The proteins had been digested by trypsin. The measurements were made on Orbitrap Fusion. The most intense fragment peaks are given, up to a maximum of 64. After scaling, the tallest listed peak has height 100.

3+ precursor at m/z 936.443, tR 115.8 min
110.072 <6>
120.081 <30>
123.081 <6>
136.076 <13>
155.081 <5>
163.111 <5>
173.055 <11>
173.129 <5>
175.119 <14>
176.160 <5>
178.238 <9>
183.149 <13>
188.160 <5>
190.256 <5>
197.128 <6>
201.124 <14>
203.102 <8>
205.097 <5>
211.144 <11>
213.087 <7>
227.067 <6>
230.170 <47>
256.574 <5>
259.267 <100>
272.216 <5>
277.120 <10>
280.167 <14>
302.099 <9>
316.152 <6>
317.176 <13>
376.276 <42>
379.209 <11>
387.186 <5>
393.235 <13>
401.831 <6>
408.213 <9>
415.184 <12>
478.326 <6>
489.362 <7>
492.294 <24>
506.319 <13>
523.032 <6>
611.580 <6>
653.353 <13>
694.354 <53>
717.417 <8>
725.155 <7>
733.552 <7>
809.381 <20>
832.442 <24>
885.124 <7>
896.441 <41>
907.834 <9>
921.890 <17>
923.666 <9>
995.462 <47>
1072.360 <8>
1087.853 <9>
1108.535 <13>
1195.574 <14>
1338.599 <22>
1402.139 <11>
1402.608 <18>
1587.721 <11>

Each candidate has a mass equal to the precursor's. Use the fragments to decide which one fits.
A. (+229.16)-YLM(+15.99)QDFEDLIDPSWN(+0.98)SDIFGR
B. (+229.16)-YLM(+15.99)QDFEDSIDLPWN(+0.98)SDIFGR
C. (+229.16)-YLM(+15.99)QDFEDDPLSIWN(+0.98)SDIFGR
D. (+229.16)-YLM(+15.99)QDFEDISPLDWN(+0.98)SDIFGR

The answer is C, (+229.16)-YLM(+15.99)QDFEDDPLSIWN(+0.98)SDIFGR.

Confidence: 0.99
Marked peaks:
694.35 → y(6)
230.17 → cleaved tag
995.46 → y(8)
896.44 → b(5)
120.08 → imm. F
832.44 → b(5)-CH4SO
492.29 → y(4)
809.38 → y(7)
1402.61 → b(9)
1195.57 → y(10)
175.12 → y(1)
653.35 → b(3)
1108.54 → y(9)
136.08 → imm. Y
393.24 → b(1)
506.32 → b(2)
379.21 → y(3)
717.42 → b(4)-CH4SO
478.33 → a(2)
316.15 → internal SDI